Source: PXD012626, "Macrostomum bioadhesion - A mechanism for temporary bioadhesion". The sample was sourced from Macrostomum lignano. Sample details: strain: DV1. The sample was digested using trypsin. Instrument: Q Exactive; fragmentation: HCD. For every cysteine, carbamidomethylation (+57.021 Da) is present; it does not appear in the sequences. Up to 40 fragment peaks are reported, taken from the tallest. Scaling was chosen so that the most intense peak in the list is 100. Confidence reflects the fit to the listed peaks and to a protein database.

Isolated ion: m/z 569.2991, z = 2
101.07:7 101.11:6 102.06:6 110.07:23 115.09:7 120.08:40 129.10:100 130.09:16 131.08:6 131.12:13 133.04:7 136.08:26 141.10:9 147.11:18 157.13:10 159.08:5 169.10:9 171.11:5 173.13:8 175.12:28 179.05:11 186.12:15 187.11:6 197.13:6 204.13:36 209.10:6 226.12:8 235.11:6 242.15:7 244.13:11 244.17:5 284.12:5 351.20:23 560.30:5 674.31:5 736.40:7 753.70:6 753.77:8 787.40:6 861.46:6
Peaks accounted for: 147.11 = y1, 204.13 = y2, 351.20 = y3, 736.40 = y8, 244.13 = b2, 674.31 = b8, 787.40 = b9, 129.10 = y1-H2O, 130.09 = y1-NH3, 186.12 = y2-H2O, 187.11 = y2-NH3, 226.12 = b2-H2O, 284.12 = b3-NH3, 101.11 = a1, 560.30 = prec-H2O++, 120.08 = imm. F
Leading candidate: KDGTGGASIFGK (confidence 0.99)
Intensity explained: 57%
Bond coverage: 6 of 11
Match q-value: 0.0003
Neutral mass: 1136.584 Da
Order not shown by the fragments: K1-D2, G3-T4, G5-S8